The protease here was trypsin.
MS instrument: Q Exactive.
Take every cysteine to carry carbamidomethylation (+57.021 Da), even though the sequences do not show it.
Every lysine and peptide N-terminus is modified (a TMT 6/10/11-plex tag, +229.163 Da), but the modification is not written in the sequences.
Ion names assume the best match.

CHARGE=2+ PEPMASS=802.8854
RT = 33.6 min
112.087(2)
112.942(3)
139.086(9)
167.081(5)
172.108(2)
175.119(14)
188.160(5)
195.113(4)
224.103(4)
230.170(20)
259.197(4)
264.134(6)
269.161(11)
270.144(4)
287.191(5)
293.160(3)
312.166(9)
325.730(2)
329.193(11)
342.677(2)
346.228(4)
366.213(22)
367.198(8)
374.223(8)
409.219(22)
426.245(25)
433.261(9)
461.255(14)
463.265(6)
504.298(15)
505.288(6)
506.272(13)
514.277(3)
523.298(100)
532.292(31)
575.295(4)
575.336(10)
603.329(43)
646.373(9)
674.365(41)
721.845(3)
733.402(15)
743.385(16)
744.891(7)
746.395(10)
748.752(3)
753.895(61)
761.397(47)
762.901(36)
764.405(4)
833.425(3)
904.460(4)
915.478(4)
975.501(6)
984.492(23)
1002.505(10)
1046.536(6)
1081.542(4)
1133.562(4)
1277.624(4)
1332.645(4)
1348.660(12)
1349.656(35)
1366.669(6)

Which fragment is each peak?
175.119 = y(1) +R, 329.193 = y(3) +PG, 426.245 = y(4) +P, 523.298 = y(5) +P, 287.191 = b(1) +G, 374.223 = b(2) +S, 461.255 = b(3) +S, 532.292 = b(4) +A, 603.329 = b(5) +A, 674.365 = b(6) +A, 761.397 = b(7) +S, 915.478 = b(9) +PG, 312.166 = y(3)-NH3, 409.219 = y(4)-NH3, 506.272 = y(5)-NH3, 746.395 = y(8)-H3PO4, 833.425 = y(9)-H3PO4, 904.460 = y(10)-H3PO4, 975.501 = y(11)-H3PO4, 1046.536 = y(12)-H3PO4, 1133.562 = y(13)-H3PO4, 514.277 = b(4)-H2O, 743.385 = b(7)-H2O, 984.492 = b(10)-H3PO4, 1081.542 = b(11)-H3PO4, 259.197 = a(1), 346.228 = a(2), 433.261 = a(3), 504.298 = a(4), 575.336 = a(5), 646.373 = a(6), 733.402 = a(7), 753.895 = prec-H3PO4(2+), 195.113 = int. PP, 112.087 = immonium R-NH3, 230.170 = tag ion

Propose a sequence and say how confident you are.
  GSSAAASPGS[+79.9663]PPPGR [secure]